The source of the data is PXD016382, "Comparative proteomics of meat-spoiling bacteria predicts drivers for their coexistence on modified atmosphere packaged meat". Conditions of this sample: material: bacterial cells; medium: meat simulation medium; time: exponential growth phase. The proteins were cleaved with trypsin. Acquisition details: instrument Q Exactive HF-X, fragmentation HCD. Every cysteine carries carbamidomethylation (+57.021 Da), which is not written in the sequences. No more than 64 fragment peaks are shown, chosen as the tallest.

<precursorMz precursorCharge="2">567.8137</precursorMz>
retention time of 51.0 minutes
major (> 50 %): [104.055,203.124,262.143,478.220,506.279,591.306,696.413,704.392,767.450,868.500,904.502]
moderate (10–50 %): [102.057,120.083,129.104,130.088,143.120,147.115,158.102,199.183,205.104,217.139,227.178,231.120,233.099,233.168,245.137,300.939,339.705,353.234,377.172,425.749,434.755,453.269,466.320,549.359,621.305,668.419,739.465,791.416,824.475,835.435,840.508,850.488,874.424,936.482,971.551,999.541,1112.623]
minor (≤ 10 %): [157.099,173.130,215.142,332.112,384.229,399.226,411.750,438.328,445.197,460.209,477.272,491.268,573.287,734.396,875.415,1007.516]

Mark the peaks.
104.055 -> immonium M | 203.124 -> a2 | 231.120 -> b2 | 506.279 -> y4 | 621.305 -> y5 | 734.396 -> y6 | 791.416 -> y7 | 904.502 -> y8

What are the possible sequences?
MVLGLDPAYR 90%

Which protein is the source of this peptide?
RNA-binding transcriptional accessory protein (CKN69_05935, A0A2R8A344, Carnobacterium divergens), residues 324 to 333 (not unique: other genes encoding it, 2).

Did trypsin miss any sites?
No missed cleavages.

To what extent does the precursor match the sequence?
The m/z calculates to 567.8024, so the error is +19.8 ppm.

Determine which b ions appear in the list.
b2.